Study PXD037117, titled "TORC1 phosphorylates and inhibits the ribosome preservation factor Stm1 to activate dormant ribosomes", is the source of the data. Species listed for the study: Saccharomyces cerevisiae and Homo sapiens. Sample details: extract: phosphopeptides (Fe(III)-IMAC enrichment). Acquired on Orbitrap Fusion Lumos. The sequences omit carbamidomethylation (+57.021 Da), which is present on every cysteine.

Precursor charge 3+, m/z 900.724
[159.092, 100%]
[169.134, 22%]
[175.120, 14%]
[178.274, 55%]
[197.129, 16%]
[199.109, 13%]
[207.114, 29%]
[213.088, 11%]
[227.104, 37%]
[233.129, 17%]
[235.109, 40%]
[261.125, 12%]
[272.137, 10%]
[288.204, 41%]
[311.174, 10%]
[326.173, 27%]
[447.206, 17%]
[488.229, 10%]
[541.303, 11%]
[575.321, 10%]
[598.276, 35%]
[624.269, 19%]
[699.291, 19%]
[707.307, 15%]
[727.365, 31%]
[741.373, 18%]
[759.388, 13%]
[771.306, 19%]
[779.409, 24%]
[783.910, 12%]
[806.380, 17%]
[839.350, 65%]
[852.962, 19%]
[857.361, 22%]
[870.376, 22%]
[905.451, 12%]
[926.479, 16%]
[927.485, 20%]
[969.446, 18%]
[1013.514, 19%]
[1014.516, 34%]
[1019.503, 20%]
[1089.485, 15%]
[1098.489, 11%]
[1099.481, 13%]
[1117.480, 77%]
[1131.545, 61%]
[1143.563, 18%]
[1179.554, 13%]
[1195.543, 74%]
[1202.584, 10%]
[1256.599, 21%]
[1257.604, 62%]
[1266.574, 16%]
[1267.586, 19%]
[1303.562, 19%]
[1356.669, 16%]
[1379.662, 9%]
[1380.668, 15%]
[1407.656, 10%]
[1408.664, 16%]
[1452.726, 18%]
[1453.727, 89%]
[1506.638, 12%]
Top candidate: RDS[+79.9663]FIGTPYWMAPEVVM[+15.9949]CETSK, probability 98%
Formula: C115H175N28O39PS3 | Bond coverage: 12 of 21 | Neutral mass: 2699.150 Da | Stretches of unproven order: R1-D2, S3-I5, G6-T7, P8-Y9, C18-K22
Fragment ions: 199.11 = internal TP, 227.10 = internal PE, 233.13 = internal PY-CO, 261.13 = internal PY, 272.14 = b2, 326.17 = internal PEV, 447.21 = internal PYW, 488.23 = b4-H3PO4, 598.28 = y10^2, 624.27 = y5, 699.29 = b5, 707.31 = y6-CH4SO, 759.39 = b7-H3PO4, 771.31 = y6, 806.38 = y7-CH4SO, 839.35 = b7-H2O, 857.36 = b7, 870.38 = y7, 905.45 = y8-CH4SO, 969.45 = y8, 1019.50 = b9-H3PO4, 1089.49 = a9, 1098.49 = y9, 1099.48 = y9 isotope, 1117.48 = b9, 1131.55 = y10-CH4SO, 1195.54 = y10, 1202.58 = y11-CH4SO, 1266.57 = y11, 1267.59 = y11 isotope, 1303.56 = b10, 1407.66 = b12-H3PO4, 1408.66 = b12-H3PO4 isotope